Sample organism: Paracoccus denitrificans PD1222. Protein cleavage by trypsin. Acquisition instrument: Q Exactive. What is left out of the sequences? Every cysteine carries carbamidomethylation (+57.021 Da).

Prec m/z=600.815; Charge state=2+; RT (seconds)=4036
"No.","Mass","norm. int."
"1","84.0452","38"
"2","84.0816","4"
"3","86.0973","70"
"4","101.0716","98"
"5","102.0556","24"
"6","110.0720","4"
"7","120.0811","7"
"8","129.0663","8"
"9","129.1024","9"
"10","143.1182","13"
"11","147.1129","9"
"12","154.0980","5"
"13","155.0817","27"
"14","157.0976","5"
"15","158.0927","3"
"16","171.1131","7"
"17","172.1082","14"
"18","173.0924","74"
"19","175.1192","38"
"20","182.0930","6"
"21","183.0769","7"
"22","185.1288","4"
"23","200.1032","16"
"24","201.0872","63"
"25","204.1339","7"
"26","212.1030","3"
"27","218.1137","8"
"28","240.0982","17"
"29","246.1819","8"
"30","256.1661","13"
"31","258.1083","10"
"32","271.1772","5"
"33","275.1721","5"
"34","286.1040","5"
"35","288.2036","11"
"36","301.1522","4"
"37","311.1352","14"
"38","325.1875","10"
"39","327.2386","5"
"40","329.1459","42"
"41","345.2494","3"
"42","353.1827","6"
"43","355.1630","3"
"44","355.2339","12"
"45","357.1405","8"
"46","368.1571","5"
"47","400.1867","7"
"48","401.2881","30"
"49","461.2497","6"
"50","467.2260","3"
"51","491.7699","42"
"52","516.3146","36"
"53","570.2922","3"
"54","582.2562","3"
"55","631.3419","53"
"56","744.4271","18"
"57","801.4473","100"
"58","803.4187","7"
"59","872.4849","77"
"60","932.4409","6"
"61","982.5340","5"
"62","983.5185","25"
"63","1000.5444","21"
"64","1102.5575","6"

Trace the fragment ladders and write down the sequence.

With a charge of 2+, the precursor at m/z 600.815 amounts to 1199.615 Da as a neutral molecule.

The y ions, taken from the C-terminus, build up from water plus a proton (19.018):
y1 175.1192: +156.1014 = R
y2 288.2036: +113.0844 = L/I
y3 401.2881: +113.0845 = L/I
y4 516.3146: +115.0265 = D
y5 631.3419: +115.0273 = D
y6 744.4271: +113.0852 = L/I
y7 801.4473: +57.0202 = G
y8 872.4849: +71.0376 = A
y9 1000.5444: +128.0595 = Q
MH+ exceeds the last y ion by 200.08, corresponding to a gap (could be A + E, in either order)

b series, N-terminal end first, starting from the mass of a proton (1.007):
b2 201.0872: +200.0799 = a gap (could be A + E, in either order)
b3 329.1459: +128.0587 = Q
b4 400.1867: +71.0408 = A
b6 570.2922: +170.1055 = a gap (could be A + V, or G + L/I, in either order)

These steps get as far as {200.0799}QAGLDDLLR, leaving the gaps open. I and L are not distinguished.

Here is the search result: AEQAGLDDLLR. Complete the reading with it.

200.0799 Da is AE, whose residues add up to 200.080.
The peptide's calculated mass is 1199.615 Da.

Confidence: 0.99
Fragment annotation: imm. E-H2O 84.0452 | imm. L/I 86.0973 | imm. Q 101.0716 | imm. E 102.0556 | internal AG 129.0663 | internal GL-CO 143.1182 | y1-NH3 158.0927 | internal GL 171.1131 | internal QA-CO 172.1082 | a2 173.0924 | y1 175.1192 | b2-H2O 183.0769 | internal QA 200.1032 | b2 201.0872 | internal EQ-H2O 240.0982 | internal EQ 258.1083 | y2-NH3 271.1772 | y2 288.2036 | a3 301.1522 | b3-H2O 311.1352 | b3 329.1459 | b4 400.1867 | y3 401.2881 | y9-H2O^2 491.7699 | y4 516.3146 | b6 570.2922 | y5 631.3419 | y6 744.4271 | y7 801.4473 | y8 872.4849 | y9-H2O 982.5340 | y9-NH3 983.5185 | y9 1000.5444